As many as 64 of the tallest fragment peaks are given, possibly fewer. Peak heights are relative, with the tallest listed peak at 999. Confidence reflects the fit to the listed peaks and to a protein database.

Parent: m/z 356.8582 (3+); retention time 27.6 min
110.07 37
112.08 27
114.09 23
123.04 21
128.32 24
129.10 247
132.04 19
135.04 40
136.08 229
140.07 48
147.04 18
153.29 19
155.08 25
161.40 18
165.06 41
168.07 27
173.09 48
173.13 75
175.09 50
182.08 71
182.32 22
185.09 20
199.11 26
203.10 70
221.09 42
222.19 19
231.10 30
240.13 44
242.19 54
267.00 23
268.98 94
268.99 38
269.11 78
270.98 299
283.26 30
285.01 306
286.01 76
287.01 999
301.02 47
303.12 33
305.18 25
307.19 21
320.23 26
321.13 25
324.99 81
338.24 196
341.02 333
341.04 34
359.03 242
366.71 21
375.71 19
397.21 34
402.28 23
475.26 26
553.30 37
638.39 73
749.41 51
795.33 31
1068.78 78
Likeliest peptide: TEAEKLKSY (probable)
Modified residues: none
Elemental formula: C47H77N11O17
Calculated mass: 1067.5499 Da
Source protein: Protein lin-9 homolog (LIN9, Q5TKA1)
Residues: 368-376
Species: Homo sapiens
Residues whose order the peaks leave open: T1-E2, A3-E4, K5-L6
Annotated peaks:
110.07 37 ?
112.08 27 ?
114.09 23 ?
123.04 21 ?
128.32 24 ?
129.10 247 ?
132.04 19 ?
135.04 40 ?
136.08 229 Imm-Y
140.07 48 ?
147.04 18 ?
153.29 19 ?
155.08 25 ?
161.40 18 ?
165.06 41 ?
168.07 27 ?
173.09 48 ?
173.13 75 ?
175.09 50 ?
182.08 71 y1
182.32 22 ?
185.09 20 ?
199.11 26 y3^2
203.10 70 a2
221.09 42 ?
222.19 19 ?
231.10 30 b2
240.13 44 ?
242.19 54 ?
267.00 23 ?
268.98 94 ?
268.99 38 ?
269.11 78 y2
270.98 299 ?
283.26 30 ?
285.01 306 ?
286.01 76 ?
287.01 999 ?
301.02 47 ?
303.12 33 ?
305.18 25 ?
307.19 21 ?
320.23 26 ?
321.13 25 ?
324.99 81 ?
338.24 196 ?
341.02 333 ?
341.04 34 ?
359.03 242 ?
366.71 21 ?
375.71 19 ?
397.21 34 y3
402.28 23 ?
475.26 26 y8-H2O^2
553.30 37 ?
638.39 73 y5
749.41 51 y6-H2O
795.33 31 ?
1068.78 78 ?

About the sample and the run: Organism(s): Homo sapiens. Experimental condition: material: primary tumor tissue (large intestine); clinical group: colorectal adenocarcinoma; extract: HLA class I peptides (W6/32 immunoprecipitation). There was no protease digestion in this experiment. The instrument used was Orbitrap Ascend.